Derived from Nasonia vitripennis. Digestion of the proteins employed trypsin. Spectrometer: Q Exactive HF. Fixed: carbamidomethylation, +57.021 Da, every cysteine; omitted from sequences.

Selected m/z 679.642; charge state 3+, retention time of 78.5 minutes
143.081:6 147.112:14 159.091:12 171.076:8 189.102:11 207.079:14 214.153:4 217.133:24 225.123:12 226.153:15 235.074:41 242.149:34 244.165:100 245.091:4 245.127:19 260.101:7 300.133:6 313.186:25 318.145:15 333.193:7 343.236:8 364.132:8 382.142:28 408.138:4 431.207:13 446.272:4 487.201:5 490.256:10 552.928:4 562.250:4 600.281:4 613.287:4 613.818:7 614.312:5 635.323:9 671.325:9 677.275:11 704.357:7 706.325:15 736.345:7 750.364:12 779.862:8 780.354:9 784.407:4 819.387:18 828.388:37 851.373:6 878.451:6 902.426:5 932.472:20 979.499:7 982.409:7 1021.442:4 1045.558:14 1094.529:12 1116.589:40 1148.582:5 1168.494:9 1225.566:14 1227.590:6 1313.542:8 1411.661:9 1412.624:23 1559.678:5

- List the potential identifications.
  M(+15.99)SFPFWMDTKDYEVPK
P(correct): 99%

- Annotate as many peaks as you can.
  147.11 [y1], 159.09 [W immonium], 171.08 [b2-CH4SO], 207.08 [a2], 217.13 [int FP-CO], 226.15 [y2-H2O], 235.07 [b2], 244.17 [y2], 245.13 [int FP], 318.15 [b3-CH4SO], 343.24 [y3], 364.13 [b3-H2O], 382.14 [b3], 408.14 [int DYE], 431.21 [int PFW], 490.26 [y8^2], 562.25 [int PFWM], 613.29 [y10^2], 677.28 [int PFWMD], 706.33 [y11^2], 750.36 [y6], 779.86 [y12^2], 819.39 [y13-H2O^2], 828.39 [y13^2], 878.45 [y7], 979.50 [y8], 1094.53 [y9], 1225.57 [y10], 1411.66 [y11]

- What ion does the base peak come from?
  m/z 244.165 is assigned as y2, that is, the last 2 residues (PK), charge 1+.